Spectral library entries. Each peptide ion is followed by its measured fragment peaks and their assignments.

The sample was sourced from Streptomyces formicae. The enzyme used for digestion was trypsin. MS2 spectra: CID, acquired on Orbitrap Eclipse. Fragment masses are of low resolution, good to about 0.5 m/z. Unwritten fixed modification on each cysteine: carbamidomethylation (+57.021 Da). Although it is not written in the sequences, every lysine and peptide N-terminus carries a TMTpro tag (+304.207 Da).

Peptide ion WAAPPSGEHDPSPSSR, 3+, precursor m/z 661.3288
253.05 3
441.77 12 y8²⁺
442.28 6
446.21 4 y4
468.11 4
491.21 5 b1
562.33 11 b2
563.21 4 b2 isotope
605.24 7
605.90 7
612.32 3 y6-H2O
619.31 11 b9²⁺
619.74 7
620.24 4
623.33 4
625.74 14
626.30 14
626.70 16 y12²⁺
627.32 8
630.32 100 y6
630.81 7
631.35 51
632.39 12
633.41 75 b3
634.39 25 b3 isotope
635.24 16
640.92 5
643.51 18
649.60 7
652.32 6
652.84 8
655.50 4
667.75 4
668.35 7
675.38 24 y13²⁺
675.85 22
676.31 7
676.80 38 b10²⁺
677.39 56
702.32 4
720.31 15
721.30 10
722.15 3
745.35 9 y7
746.38 8
747.36 3
769.38 4
882.37 5 y8
883.31 3
895.93 3
905.34 3
911.38 4
912.33 3
912.87 5
913.42 6
913.89 13
914.40 13 b6
914.92 12
915.43 3
1100.58 10 b8
1101.53 9 b8 isotope
1197.61 3
1252.40 3
1253.43 5
ID confidence: secure

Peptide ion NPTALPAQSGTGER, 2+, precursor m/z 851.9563
391.28 4 a1
419.25 36 b1
420.14 2 b1 isotope
606.27 3 y6
617.40 6 b3
670.38 2 b4-H2O
688.40 17 b4
773.51 4 a5
788.81 2
795.00 5
799.36 2
800.54 2
801.49 41 b5
802.52 6 b5 isotope
805.45 2 y8
810.86 3
815.61 2
816.03 2
816.69 2
817.64 2
818.93 7
819.37 3
819.95 62
821.03 7
822.22 3
824.37 3
824.93 2
825.36 3
827.90 2
829.91 7
830.39 2
832.88 2
833.24 2
833.98 26
842.92 13 precursor-H2O²⁺
843.49 10
869.63 5
885.43 2 y9-NH3
902.47 56 y9
903.46 7 y9 isotope
969.49 2 b7
1015.55 14 y10
1016.40 3 y10 isotope
1086.55 9 y11
1097.64 4 b8
1187.60 3 y12
1266.65 5 y13-H2O
1267.65 3
1284.67 100 y13
1285.66 16 y13 isotope
1398.69 6
1470.65 2
1473.72 4
1524.73 2
1528.83 7 b13
1529.78 2 b13 isotope
1541.73 7
1542.79 27
1543.77 11
1544.73 10
1545.78 30
1546.78 14
1547.74 9
1548.80 10
ID confidence: secure

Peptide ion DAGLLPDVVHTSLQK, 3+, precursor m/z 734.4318
420.17 9 b1
451.27 24 y1
500.26 14
500.75 8
509.24 26
547.35 19
548.34 38 b3
562.38 9 y2-NH3
579.40 29 y2
599.36 12
608.33 15 y8²⁺
661.49 62 b10²⁺ or b4
681.92 15
690.53 27
692.49 16 y3
699.20 12
699.70 10
703.33 10
706.40 42
708.15 100
711.83 26
712.28 33 b11²⁺
713.91 7
714.31 8 y10²⁺
714.81 7
716.40 14
717.29 7
722.47 18
722.85 11
725.28 12
746.36 19
746.89 9
755.27 13
774.48 31 b5
779.51 34 y4
802.96 35 b13-H2O²⁺
803.42 13
812.00 11 b13²⁺
866.90 7 b14-H2O²⁺
875.98 26 b14²⁺
876.47 10
880.54 34 y5
881.46 6 y5 isotope
882.51 6
891.82 8 y14²⁺
985.62 7
986.53 19 b7
987.39 6 b7 isotope
1012.61 7
1013.00 6
1017.44 10
1020.55 24
1021.14 23
1021.58 17
1021.98 12
1022.55 27
1023.04 38
1023.62 29
1024.05 11
1085.64 14 b8
1086.60 8 b8 isotope
1184.64 29 b9
1185.44 8 b9 isotope
1185.78 7
ID confidence: secure

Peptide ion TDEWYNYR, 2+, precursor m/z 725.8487
435.22 5 y3-NH3
451.32 23
521.27 35 b2
522.26 5 b2 isotope
564.32 7
608.28 6
618.32 33
624.29 6
644.53 6
649.32 5
650.29 22 b3
652.34 18
653.39 37
660.33 5
665.29 15
668.32 7
673.30 7
676.84 5
677.44 9
681.22 5
685.08 5
690.27 6
690.60 10
691.01 15
691.43 6
697.69 5
699.03 7
699.39 17
699.94 5
703.03 7
703.63 6
704.08 8
704.44 5
704.90 7
705.71 5
707.99 21
708.46 8
714.12 6
716.92 41 precursor-H2O²⁺
717.37 14
748.45 5
774.33 5
801.42 28 y5
824.58 5
836.42 11 b4
887.32 6
930.40 59 y6
931.37 8 y6 isotope
999.47 12 b5
1000.42 12
1045.40 7 y7
1113.46 10 b6
1221.58 16
1276.46 7 b7
1277.52 6 b7 isotope
1278.43 5
1289.56 8
1290.59 22
1291.63 8
1293.54 10
1294.58 57
1295.55 100
1296.59 24
1323.53 5
ID confidence: secure